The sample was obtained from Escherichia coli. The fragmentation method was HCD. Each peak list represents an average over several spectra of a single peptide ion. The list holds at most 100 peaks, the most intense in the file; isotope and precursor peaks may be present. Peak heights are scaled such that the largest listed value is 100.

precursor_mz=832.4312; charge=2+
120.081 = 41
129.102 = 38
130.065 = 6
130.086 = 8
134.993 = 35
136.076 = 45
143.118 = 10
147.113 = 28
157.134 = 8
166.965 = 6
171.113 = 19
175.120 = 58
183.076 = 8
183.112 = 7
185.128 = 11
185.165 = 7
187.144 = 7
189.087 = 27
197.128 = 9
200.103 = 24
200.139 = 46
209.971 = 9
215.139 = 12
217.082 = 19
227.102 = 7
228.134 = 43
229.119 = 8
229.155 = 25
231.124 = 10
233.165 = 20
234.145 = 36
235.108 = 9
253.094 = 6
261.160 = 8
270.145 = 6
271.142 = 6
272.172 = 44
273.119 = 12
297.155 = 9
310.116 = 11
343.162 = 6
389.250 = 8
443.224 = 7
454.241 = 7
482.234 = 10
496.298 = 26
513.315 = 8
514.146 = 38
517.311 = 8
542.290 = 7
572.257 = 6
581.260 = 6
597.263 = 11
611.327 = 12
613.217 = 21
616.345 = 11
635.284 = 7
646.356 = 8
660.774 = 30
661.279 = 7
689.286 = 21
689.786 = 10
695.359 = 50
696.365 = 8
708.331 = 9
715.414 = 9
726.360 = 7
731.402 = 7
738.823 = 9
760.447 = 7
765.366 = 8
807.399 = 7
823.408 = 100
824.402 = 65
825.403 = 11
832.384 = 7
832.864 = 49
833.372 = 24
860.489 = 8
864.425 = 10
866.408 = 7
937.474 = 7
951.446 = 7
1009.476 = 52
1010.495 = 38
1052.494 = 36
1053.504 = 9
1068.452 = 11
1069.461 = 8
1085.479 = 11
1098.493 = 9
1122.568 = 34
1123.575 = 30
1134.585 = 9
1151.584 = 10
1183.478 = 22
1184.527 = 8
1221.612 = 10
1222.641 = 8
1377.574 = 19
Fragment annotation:
143.118	a2
171.113	b2
175.120	y1
200.139	a3
228.134	b3
273.119	GSQ internal
297.155	b4-H2O
443.224	b5
496.298	y4
542.290	b6
611.327	y5
708.331	y6-H2O
726.360	y6
823.408	y7
824.402	y7 isotope
825.403	y7 2nd isotope
1009.476	y8
1010.495	y8 isotope
1122.568	y9
1123.575	y9 isotope
Best candidate: AVGSQVLWPDDALHR
Confidence in the match: confident, 99%
Close rivals: none found
Theoretical neutral mass: 1662.8478 Da; Organism: Escherichia coli